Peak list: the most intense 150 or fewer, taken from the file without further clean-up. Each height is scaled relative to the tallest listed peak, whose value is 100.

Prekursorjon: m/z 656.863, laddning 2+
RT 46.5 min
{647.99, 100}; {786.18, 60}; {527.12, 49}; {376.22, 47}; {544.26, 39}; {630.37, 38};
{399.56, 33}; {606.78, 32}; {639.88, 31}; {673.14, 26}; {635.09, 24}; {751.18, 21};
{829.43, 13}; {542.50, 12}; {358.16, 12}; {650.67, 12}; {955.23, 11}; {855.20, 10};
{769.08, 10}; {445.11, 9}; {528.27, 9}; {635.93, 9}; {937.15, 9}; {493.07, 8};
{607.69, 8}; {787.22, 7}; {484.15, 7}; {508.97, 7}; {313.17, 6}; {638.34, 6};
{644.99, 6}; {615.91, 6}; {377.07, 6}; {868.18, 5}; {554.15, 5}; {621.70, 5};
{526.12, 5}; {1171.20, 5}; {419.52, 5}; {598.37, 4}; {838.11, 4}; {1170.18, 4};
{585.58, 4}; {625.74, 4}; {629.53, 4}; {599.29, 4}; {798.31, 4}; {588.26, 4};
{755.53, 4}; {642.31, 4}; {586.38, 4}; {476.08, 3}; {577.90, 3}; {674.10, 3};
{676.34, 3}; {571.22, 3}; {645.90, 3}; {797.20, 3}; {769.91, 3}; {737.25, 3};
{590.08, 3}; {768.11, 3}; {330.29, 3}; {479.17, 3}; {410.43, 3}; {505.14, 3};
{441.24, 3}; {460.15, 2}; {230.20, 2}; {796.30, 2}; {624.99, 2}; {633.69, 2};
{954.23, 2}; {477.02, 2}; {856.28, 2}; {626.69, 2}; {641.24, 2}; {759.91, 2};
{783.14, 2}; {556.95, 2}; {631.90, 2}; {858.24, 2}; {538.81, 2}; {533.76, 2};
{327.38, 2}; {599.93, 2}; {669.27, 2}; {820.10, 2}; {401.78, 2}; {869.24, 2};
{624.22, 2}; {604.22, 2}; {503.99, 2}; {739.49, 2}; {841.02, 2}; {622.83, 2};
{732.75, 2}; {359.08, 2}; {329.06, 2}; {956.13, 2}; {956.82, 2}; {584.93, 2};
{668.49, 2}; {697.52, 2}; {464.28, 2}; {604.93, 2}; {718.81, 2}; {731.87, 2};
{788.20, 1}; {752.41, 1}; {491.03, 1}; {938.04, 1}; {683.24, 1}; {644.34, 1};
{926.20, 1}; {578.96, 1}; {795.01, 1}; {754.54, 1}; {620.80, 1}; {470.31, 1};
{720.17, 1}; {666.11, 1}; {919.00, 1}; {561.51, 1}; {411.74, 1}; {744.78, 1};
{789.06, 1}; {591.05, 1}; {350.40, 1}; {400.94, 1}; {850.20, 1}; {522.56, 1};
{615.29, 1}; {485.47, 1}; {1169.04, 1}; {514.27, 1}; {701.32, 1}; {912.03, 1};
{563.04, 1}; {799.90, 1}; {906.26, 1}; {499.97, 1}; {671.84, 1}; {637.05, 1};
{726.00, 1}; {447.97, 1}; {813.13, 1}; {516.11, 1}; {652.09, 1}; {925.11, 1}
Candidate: [TMT6plex]-QSVELC[Trioxidation]K[TMT6plex]
Confidence in the match: very likely
Modified residues: a TMT 6/10/11-plex tag on the N-terminus, trioxidation on C6 and a TMT 6/10/11-plex tag on K7
Chemical formula: C49[13C]8H99N11[15N]2O19S
Monoisotopic mass: 1311.7110 Da
Share of listed intensity explained: 50%
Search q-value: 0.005
Residues the ladder does not order: none
Ion assignments: 376.22 [y1]; 527.12 [y2]; 639.88 [y3]; 769.08 [y4]; 868.18 [y5]; 955.23 [y6]; 358.16 [b1]; 445.11 [b2]; 544.26 [b3]; 673.14 [b4]; 786.18 [b5]; 937.15 [b6]; 751.18 [y4-H2O]; 526.12 [b3-H2O]; 647.99 [parent-H2O(2+)]; 359.08 [b1+i]; 377.07 [y1+i]; 528.27 [y2+i]; 674.10 [b4+i]; 769.91 [y4+i]; 787.22 [b5+i]; 869.24 [y5+i]; 938.04 [b6+i]; 956.13 [y6+i]

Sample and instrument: Organism: Mus musculus. The digestion used trypsin. Fragmentation: CID. MS2 resolution: low (0.5 m/z tolerance).